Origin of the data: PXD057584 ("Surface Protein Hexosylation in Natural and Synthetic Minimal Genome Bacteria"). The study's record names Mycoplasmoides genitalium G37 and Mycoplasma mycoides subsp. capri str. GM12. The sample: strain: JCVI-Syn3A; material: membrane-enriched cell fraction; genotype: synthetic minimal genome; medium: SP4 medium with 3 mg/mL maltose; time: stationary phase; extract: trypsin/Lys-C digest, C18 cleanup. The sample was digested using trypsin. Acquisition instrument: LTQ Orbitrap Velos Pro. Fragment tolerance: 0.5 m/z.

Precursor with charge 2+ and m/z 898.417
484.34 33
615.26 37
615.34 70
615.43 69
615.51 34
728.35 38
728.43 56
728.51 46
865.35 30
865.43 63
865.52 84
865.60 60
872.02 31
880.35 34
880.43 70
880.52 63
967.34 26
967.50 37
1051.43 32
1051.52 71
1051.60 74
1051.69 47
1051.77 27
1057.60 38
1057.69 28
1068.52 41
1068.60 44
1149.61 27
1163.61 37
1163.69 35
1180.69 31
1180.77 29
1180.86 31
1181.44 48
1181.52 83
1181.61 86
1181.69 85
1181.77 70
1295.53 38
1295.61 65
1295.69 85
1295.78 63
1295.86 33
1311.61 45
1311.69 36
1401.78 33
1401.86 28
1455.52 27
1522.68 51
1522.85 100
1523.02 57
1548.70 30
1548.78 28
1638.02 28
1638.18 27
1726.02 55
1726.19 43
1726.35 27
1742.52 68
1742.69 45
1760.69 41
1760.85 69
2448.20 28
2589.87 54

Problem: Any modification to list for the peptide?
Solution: Modifications to report: none.

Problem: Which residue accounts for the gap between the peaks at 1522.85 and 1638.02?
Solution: Spacing 115.17 -> aspartate (D), residue mass 115.03.

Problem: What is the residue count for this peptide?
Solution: It has 15 residues.

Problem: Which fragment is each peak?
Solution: y_5 = 615.34 | y_6 +I = 728.43 | y_7 +H = 865.52 | y_8 +W = 1051.60 | y_9 +E = 1180.69 | y_10 +D = 1295.69 | y_12 +NL = 1522.85 | y_13 +D = 1638.02 | b_9 = 1068.60 | b_10 +I = 1181.61 | b_12 +GY = 1401.78 | b_13 +F = 1548.70 | b_5-NH3 = 484.34 | b_10-H2O or y_9-NH3 = 1163.61

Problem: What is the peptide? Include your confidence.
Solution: GTDNLDEWHIGYFTK
Estimated confidence: 99%
Could also be: none close

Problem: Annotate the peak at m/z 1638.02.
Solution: The peak at m/z 1638.02 is y_13: the last 13 residues (DNLDEWHIGYFTK), charge 1+.

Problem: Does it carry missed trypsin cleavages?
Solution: None were missed.

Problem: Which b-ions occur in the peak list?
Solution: b9, b10, b12 and b13.

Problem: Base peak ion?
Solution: The m/z 1522.85 peak is y_12, meaning the last 12 residues (NLDEWHIGYFTK), charge 1+.